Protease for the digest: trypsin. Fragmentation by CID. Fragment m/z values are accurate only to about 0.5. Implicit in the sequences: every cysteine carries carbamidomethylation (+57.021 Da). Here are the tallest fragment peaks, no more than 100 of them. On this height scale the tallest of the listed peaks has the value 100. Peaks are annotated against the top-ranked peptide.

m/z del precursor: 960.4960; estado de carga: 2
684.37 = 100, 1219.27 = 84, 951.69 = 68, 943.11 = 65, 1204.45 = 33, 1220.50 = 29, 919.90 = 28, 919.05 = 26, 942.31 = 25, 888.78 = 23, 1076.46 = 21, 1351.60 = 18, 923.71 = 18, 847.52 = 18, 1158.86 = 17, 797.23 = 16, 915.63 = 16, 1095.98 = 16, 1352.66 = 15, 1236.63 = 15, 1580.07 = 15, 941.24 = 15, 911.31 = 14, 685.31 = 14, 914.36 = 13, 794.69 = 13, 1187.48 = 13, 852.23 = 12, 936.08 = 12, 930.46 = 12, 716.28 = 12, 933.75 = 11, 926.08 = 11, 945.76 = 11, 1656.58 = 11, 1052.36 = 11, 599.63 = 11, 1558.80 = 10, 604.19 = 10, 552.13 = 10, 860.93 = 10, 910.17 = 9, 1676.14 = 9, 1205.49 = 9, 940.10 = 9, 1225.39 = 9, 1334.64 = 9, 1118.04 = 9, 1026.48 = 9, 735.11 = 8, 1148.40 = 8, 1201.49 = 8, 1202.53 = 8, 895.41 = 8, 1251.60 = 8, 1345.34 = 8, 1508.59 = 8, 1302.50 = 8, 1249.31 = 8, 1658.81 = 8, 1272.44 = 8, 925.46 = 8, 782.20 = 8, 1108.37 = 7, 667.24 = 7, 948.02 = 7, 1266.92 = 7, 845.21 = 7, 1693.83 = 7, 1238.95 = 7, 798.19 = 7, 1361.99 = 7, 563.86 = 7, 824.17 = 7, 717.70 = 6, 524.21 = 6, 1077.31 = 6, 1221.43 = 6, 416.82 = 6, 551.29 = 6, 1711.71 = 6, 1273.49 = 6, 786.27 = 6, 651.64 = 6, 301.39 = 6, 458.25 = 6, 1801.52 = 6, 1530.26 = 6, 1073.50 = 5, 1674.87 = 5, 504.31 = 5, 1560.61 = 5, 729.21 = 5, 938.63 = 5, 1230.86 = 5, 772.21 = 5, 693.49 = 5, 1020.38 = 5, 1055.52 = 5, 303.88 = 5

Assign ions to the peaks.
* 458.25 = y4
* 684.37 = y6
* 847.52 = y7
* 1076.46 = y9
* 1204.45 = y10
* 1351.60 = y11
* 716.28 = b6
* 1073.50 = b9
* 1236.63 = b10
* 1187.48 = y10-NH3
* 1334.64 = y11-NH3
* 551.29 = b5-H2O
* 552.13 = b5-NH3
* 942.31 = b8-NH3
* 1055.52 = b9-H2O
* 1558.80 = b13-NH3
* 951.69 = parent-H2O++
* 685.31 = y6 13C
* 1077.31 = y9 13C
* 1205.49 = y10 13C
* 1352.66 = y11 13C

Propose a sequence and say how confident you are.
1) QVLDLFQDNYPELVAR, near certain

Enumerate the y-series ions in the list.
y4, y6, y7, y9, y10 and y11.